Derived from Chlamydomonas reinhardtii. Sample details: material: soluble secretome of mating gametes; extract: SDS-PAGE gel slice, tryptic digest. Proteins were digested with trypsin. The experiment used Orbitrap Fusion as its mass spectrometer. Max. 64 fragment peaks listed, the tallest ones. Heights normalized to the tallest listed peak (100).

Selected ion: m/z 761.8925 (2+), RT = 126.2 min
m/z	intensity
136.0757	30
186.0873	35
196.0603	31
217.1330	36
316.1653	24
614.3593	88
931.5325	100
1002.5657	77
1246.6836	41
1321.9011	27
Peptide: EM(ox)PFAGLFPTLQR, probability 90%
Modified residues: oxidation on M2
Monoisotopic mass: 1521.7650 Da
Error: +3.6 ppm
Bond coverage: 4 of 12
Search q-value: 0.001
Protein: Uncharacterized protein (CHLRE_10g421300v5, A0A2K3D970)
Protein's organism: Chlamydomonas reinhardtii
Peak assignments: 931.5325: y8 | 614.3593: y5 | 1002.5657: y9 | 1246.6836: y11 | 316.1653: PFA internal